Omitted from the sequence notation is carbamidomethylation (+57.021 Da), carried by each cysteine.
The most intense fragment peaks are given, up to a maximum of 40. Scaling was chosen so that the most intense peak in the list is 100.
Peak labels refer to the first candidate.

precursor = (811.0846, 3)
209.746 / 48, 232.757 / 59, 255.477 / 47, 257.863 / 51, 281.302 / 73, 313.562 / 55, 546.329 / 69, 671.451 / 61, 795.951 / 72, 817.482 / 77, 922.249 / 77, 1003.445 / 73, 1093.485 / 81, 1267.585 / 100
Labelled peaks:
mz,ion
546.329,y6
817.482,y9
1267.585,b11
1003.445,b9-H2O
Shortlist:
  KDSAFIEDDVFYAISALAASLGK	uncertain, 60%
Measured neutral mass: 2430.232 Da

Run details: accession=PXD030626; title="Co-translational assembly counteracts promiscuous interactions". This one is from Saccharomyces cerevisiae. Sample details: material: affinity pull-down eluate. Enzymatic digestion was performed using trypsin. The mass spectrometer used for acquisition was Orbitrap Fusion Lumos. These are deconvoluted peaks, so an ion of higher charge, the precursor included, can appear at its 1+ m/z.